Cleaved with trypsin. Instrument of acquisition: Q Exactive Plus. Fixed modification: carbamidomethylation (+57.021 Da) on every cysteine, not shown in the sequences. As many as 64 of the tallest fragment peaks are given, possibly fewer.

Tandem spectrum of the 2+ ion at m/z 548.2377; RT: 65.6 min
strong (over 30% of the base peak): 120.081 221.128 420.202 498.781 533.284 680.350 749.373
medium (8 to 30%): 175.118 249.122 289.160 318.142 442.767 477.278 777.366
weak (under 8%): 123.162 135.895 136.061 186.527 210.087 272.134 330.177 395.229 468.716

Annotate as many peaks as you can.
y1 175.12, y2 289.16, y3 420.20, y4 533.28, y5 680.35, b2 249.12, y2-NH3 272.13, y6-H3PO4 749.37, b3-H3PO4 318.14, a2 221.13, imm. F 120.08

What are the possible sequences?
TFS[Phospho]FLMNR - 99%

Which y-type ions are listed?
y1, y2, y3, y4 and y5.

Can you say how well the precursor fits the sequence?
The calculated m/z is 548.2383, so the error is -1.1 ppm.

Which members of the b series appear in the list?
b2.

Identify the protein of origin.
Rho guanine nucleotide exchange factor 28 (ARHGEF28, Q8N1W1), residues 622 to 629.